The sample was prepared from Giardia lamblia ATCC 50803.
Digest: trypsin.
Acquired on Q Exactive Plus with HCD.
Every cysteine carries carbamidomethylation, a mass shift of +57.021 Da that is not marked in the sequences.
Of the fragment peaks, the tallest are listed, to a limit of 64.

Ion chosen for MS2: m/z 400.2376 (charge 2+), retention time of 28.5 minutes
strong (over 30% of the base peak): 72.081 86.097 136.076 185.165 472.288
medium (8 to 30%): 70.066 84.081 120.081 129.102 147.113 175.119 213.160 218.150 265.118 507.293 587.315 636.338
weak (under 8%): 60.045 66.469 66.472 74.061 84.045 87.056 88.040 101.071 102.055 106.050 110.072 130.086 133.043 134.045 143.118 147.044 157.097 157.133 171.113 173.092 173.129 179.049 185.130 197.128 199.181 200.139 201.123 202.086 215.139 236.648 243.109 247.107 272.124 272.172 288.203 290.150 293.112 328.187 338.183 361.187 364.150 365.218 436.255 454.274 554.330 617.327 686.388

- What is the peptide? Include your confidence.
  LVDPTVR (confidence 95%)

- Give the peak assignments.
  [(175.119, "y1"), (472.288, "y4"), (236.648, "y4^2+"), (587.315, "y5"), (686.388, "y6"), (213.160, "b2"), (328.187, "b3"), (454.274, "y4-H2O"), (185.165, "a2"), (173.129, "internal TV-CO"), (201.123, "internal TV"), (70.066, "imm P"), (72.081, "imm V"), (74.061, "imm T"), (86.097, "imm L/I"), (88.040, "imm D")]

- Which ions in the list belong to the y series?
  y1, y4, y5 and y6.

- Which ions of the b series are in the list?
  b2 and b3.